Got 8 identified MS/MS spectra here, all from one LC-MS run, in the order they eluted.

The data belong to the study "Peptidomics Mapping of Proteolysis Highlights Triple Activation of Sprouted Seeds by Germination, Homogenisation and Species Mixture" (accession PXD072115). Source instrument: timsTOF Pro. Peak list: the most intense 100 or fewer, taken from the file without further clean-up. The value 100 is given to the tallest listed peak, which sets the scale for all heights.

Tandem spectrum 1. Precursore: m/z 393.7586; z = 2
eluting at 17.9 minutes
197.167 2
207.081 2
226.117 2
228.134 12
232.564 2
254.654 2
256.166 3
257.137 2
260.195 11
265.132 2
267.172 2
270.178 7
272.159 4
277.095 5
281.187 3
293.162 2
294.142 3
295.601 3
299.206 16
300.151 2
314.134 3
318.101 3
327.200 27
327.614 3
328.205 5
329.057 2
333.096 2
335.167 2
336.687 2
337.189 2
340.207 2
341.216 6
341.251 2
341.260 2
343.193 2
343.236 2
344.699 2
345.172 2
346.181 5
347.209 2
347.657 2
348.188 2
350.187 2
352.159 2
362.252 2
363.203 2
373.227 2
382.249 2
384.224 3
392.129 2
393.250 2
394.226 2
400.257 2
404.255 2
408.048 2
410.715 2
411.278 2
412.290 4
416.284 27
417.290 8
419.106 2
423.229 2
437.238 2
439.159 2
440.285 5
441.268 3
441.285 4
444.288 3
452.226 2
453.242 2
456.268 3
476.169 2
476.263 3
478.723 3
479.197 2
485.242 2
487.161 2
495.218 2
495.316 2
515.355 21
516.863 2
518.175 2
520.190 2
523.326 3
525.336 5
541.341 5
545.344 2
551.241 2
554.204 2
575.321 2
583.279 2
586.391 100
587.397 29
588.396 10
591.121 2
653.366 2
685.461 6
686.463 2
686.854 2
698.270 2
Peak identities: 260.20 (y2 +IK) | 416.28 (y4 +GV) | 515.36 (y5 +V) | 586.39 (y6 +A) | 685.46 (y7 +V) | 343.24 (y7++) | 272.16 (b3 +TVA) | 341.25 (y3-H2O) | 228.13 (internal AVG) | 256.17 (internal VGV) | 270.18 (internal VAV) | 327.20 (internal VAVG) | 328.21 (internal VAVG isotope) | 417.29 (y4 isotope) | 587.40 (y6 isotope) | 588.40 (y6 2nd isotope) | 686.46 (y7 isotope)
Call: TVAVGVIK
Posterior probability: 99%
Not ruled out: none close
Backbone bonds with an ion: 5 of 7
Peptide ends: one end was not made by the enzyme

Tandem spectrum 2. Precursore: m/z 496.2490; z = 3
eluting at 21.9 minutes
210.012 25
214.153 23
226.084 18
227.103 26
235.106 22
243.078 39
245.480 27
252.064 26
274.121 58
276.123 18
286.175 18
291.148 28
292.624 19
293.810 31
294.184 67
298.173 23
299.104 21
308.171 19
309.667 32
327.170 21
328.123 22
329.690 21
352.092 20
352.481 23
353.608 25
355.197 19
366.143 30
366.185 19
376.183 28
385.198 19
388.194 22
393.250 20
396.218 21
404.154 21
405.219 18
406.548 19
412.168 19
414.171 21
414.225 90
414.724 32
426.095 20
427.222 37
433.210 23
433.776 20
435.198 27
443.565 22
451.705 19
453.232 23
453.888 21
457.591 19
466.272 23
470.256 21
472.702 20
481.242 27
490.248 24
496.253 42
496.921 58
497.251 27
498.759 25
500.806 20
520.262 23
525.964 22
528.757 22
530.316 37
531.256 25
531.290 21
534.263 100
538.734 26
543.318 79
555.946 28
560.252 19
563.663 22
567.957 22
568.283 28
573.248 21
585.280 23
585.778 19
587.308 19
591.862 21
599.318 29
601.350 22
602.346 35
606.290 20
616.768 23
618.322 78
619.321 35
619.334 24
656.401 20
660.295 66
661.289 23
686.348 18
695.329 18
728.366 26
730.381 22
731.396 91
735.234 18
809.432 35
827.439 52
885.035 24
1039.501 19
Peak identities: 294.18 (y2 +FK) | 393.25 (y3 +V) | 530.32 (y4 +H) | 601.35 (y5 +A) | 730.38 (y6 +E) | 827.44 (y7 +P) | 414.23 (y7++) | 686.35 (y11++) | 660.30 (b5) | 809.43 (y7-H2O) | 405.22 (y7-H2O++) | 1039.50 (y9-H2O) | 520.26 (y9-H2O++) | 538.73 (b9-H2O++) | 274.12 (a2) | 490.25 (parent-H2O+++) | 496.25 (parent+++) | 308.17 (internal AHV) | 435.20 (internal PEAH) | 414.72 (y7++ isotope)
Call: DWKETPEAHVFK
Posterior probability: 99%
Not ruled out: none close
Backbone bonds with an ion: 7 of 11
Peptide ends: one end was not made by the enzyme

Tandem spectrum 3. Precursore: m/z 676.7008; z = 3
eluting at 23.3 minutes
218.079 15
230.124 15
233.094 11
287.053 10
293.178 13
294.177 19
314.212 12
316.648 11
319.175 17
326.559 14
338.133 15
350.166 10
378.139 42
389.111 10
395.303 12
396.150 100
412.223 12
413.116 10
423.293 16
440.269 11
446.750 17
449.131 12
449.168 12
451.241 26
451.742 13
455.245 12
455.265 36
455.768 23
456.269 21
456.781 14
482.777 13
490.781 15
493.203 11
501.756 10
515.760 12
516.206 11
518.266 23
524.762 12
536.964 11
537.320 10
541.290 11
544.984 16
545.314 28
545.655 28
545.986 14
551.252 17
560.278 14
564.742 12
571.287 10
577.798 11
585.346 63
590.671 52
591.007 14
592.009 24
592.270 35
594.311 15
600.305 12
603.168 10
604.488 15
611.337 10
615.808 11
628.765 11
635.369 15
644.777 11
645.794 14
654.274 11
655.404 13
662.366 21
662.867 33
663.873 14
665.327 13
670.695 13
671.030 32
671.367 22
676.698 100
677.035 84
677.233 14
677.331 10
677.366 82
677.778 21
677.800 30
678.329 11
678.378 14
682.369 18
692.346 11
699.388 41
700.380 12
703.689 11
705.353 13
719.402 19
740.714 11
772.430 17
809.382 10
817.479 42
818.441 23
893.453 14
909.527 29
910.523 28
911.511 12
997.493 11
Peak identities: 585.35 (y5) | 293.18 (y5++) | 699.39 (y6 +N) | 909.53 (y8 +PL) | 455.27 (y8++) | 490.78 (y9++ +A) | 662.37 (y12++ +LTE) | 544.98 (y15+++ +PVL) | 590.67 (y16+++ +H) | 396.15 (b3 +EEH) | 493.20 (b4 +P) | 592.27 (b5 +V) | 705.35 (b6 +L) | 818.44 (b7 +L) | 524.76 (b9++ +TE) | 560.28 (b10++ +A) | 682.37 (y6-NH3) | 446.75 (y8-NH3++) | 378.14 (b3-H2O) | 451.24 (b8-H2O++) | 515.76 (b9-H2O++) | 670.70 (parent-H2O+++) | 671.03 (parent-NH3+++) | 676.70 (parent+++) | 423.29 (internal PVLL) | 451.74 (b8-H2O++ isotope) | 455.77 (y8++ isotope) | 456.27 (y8++ 2nd isotope) | 545.31 (y15+++ isotope) | 591.01 (y16+++ isotope) | 662.87 (y12++ isotope) | 671.37 (parent-NH3+++ isotope) | 677.04 (parent+++ isotope) | 677.37 (parent+++ 2nd isotope) | 910.52 (y8 isotope)
Call: EEHPVLLTEAPLNPKANR
Posterior probability: 99%
Not ruled out: none close
Backbone bonds with an ion: 10 of 17
Peptide ends: one end was not made by the enzyme

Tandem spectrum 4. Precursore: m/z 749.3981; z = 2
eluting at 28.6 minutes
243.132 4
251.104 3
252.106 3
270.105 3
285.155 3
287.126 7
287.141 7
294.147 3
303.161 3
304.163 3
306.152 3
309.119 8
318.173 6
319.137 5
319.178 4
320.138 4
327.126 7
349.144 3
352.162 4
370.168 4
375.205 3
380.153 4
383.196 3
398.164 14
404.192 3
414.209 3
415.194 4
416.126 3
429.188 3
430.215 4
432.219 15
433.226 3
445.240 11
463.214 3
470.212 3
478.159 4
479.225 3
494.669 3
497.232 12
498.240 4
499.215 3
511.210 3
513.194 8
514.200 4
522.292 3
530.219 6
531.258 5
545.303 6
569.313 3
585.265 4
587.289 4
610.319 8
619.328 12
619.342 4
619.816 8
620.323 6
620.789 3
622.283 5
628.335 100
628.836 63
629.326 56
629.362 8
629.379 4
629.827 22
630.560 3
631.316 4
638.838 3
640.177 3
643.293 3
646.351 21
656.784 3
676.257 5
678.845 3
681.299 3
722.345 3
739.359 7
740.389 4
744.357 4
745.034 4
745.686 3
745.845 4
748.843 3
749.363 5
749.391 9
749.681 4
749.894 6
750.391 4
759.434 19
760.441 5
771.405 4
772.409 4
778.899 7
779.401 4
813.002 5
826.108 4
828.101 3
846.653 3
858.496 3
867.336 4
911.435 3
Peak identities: 304.16 (y2 +ER) | 432.22 (y4 +GA) | 545.30 (y5 +I) | 646.35 (y6 +T) | 759.43 (y7 +I) | 858.50 (y8 +V) | 522.29 (y10++ +GQ) | 628.34 (y12++ +PD) | 243.13 (b2 +EL) | 739.36 (b7) | 414.21 (y4-H2O) | 415.19 (y4-NH3) | 629.33 (y6-NH3) | 619.33 (y12-H2O++) | 619.82 (y12-NH3++) | 622.28 (b6-H2O) | 722.35 (b7-NH3) | 740.39 (parent-H2O++) | 285.16 (internal GQV) | 398.16 (internal PDGQ) | 497.23 (internal PDGQV) | 610.32 (internal PDGQVI) | 433.23 (y4 isotope) | 498.24 (internal PDGQV isotope) | 620.32 (y12-NH3++ isotope) | 628.84 (y12++ isotope) | 760.44 (y7 isotope)
Call: ELPDGQVITIGAER
Posterior probability: 99%
Not ruled out: none close
Backbone bonds with an ion: 8 of 13
Peptide ends: one end was not made by the enzyme

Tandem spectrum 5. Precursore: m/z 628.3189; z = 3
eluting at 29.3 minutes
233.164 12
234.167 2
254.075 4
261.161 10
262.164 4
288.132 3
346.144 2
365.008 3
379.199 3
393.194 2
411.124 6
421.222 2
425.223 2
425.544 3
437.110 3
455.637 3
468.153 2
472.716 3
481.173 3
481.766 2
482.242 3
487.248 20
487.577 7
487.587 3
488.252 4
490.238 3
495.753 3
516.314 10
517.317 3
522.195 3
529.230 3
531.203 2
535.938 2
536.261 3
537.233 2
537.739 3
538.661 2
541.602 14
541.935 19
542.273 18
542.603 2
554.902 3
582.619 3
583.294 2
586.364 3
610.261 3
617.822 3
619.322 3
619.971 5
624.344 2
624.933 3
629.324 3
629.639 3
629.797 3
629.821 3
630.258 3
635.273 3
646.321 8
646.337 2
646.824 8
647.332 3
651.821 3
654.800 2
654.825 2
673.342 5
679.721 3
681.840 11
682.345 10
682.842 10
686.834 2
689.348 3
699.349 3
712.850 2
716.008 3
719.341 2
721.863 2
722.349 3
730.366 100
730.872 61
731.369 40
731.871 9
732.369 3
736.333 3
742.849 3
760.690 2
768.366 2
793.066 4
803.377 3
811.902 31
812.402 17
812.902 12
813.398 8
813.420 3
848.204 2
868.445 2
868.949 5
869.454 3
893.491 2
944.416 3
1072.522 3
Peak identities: 516.31 (y4) | 646.32 (y11++) | 681.84 (y12++ +A) | 730.37 (y13++ +P) | 487.25 (y13+++) | 811.90 (y14++ +Y) | 541.60 (y14+++) | 868.45 (y15++ +L) | 261.16 (b2 +FL) | 1072.52 (y9-NH3) | 536.26 (y9-H2O++) | 673.34 (y12-NH3++) | 721.86 (y13-NH3++) | 803.38 (y14-NH3++) | 495.75 (b9-NH3++) | 233.16 (a2) | 234.17 (a2 isotope) | 262.16 (b2 isotope) | 487.59 (y13+++ isotope) | 517.32 (y4 isotope) | 541.94 (y14+++ isotope) | 542.27 (y14+++ 2nd isotope) | 542.60 (y14+++ 3rd isotope) | 646.82 (y11++ isotope) | 682.35 (y12++ isotope) | 682.84 (y12++ 2nd isotope) | 730.87 (y13++ isotope) | 731.37 (y13++ 2nd isotope) | 731.87 (y13++ 3rd isotope) | 812.40 (y14++ isotope) | 812.90 (y14++ 2nd isotope) | 813.40 (y14++ 3rd isotope)
Call: FLYPATTGRNMDEVLR
Posterior probability: 90%
Not ruled out: none close
Backbone bonds with an ion: 6 of 15
Peptide ends: one end was not made by the enzyme

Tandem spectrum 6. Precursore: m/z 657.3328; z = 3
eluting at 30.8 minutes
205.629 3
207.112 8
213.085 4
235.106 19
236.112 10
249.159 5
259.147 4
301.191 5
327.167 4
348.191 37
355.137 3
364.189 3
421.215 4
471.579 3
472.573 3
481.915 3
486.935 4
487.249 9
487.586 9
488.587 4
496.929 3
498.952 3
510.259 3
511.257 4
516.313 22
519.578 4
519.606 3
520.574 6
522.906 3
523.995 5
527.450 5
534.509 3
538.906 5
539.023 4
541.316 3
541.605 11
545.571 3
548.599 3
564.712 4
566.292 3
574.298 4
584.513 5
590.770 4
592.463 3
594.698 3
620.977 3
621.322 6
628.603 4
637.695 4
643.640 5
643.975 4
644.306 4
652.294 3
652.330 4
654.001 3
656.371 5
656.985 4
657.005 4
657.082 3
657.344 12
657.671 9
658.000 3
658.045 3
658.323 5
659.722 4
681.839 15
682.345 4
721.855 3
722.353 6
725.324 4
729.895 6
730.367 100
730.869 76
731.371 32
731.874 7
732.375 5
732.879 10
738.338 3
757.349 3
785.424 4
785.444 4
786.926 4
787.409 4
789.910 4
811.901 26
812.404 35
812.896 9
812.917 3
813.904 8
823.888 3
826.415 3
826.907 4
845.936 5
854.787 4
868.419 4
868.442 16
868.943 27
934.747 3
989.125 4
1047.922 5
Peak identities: 516.31 (y4) | 681.84 (y12++) | 730.37 (y13++ +P) | 811.90 (y14++ +Y) | 541.61 (y14+++) | 868.44 (y15++ +L) | 235.11 (b2 +SF) | 348.19 (b3 +L) | 511.26 (b4 +Y) | 721.86 (y13-NH3++) | 207.11 (a2) | 682.35 (y12++ isotope) | 730.87 (y13++ isotope) | 731.37 (y13++ 2nd isotope) | 731.87 (y13++ 3rd isotope) | 812.40 (y14++ isotope) | 868.94 (y15++ isotope)
Call: SFLYPATTGRNMDEVLR
Posterior probability: 90%
Not ruled out: none close
Backbone bonds with an ion: 5 of 16
Peptide ends: one end was not made by the enzyme

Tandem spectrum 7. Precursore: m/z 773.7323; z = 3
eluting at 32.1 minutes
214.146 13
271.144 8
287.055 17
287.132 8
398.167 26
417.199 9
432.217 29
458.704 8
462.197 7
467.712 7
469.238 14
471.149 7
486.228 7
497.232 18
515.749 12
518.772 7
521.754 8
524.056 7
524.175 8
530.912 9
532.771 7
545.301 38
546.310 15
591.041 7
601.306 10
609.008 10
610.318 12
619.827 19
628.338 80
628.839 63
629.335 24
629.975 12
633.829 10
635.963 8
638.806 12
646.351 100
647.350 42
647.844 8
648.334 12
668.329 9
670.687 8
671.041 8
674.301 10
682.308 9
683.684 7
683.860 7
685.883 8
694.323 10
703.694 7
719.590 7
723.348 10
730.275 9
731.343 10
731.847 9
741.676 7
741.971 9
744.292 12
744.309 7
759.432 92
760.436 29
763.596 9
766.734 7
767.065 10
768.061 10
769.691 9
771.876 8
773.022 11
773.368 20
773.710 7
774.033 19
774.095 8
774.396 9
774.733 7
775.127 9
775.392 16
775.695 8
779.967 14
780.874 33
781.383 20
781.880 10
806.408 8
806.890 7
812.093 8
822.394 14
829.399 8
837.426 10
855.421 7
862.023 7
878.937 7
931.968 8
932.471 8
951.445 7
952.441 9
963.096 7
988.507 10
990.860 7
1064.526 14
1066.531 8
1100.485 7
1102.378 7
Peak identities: 432.22 (y4) | 646.35 (y6 +TI) | 759.43 (y7 +I) | 628.34 (y12++) | 417.20 (b4) | 545.30 (b5 +K) | 822.39 (b7 +NY) | 951.45 (b8 +E) | 1064.53 (b9 +L) | 532.77 (b9++) | 638.81 (b11++ +PD) | 731.34 (b13++ +GQ) | 780.87 (b14++ +V) | 837.43 (b15++ +I) | 287.13 (y2-NH3) | 619.83 (y12-NH3++) | 467.71 (b8-NH3++) | 771.88 (b14-H2O++) | 878.94 (b16-H2O++) | 398.17 (internal PDGQ) | 497.23 (internal PDGQV) | 610.32 (internal PDGQVI) | 628.84 (y12++ isotope) | 647.35 (y6 isotope) | 731.85 (b13++ isotope) | 760.44 (y7 isotope)
Call: SSIEKNYELPDGQVITIGAER
Posterior probability: 99%
Not ruled out: none close
Backbone bonds with an ion: 10 of 20
Peptide ends: one end was not made by the enzyme

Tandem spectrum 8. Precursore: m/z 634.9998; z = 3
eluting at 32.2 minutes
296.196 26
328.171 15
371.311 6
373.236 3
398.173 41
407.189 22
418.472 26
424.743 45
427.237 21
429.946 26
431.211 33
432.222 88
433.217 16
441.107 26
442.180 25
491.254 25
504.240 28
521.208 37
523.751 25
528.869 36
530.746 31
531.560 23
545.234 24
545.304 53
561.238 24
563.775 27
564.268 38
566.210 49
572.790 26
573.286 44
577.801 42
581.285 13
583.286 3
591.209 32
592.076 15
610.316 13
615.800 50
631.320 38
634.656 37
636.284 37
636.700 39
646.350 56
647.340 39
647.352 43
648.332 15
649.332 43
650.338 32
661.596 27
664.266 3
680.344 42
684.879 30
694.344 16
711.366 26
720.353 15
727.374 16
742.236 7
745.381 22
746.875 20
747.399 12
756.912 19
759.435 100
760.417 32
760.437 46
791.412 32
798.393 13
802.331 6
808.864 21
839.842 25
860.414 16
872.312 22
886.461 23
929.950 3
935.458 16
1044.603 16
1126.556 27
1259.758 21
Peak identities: 432.22 (y4) | 545.30 (y5 +I) | 646.35 (y6 +T) | 759.44 (y7 +I) | 684.88 (y13++) | 648.33 (b5) | 745.38 (b6 +P) | 860.41 (b7 +D) | 572.79 (b10++ +GQV) | 631.32 (b5-NH3) | 727.37 (b6-H2O) | 1126.56 (b10-H2O) | 563.78 (b10-H2O++) | 564.27 (b10-NH3++) | 791.41 (b15-H2O++) | 610.32 (internal PDGQVI) | 647.35 (y6 isotope) | 760.44 (y7 isotope)
Call: KNYELPDGQVITIGAER
Posterior probability: 99%
Not ruled out: none close
Backbone bonds with an ion: 8 of 16
Peptide ends: one end was not made by the enzyme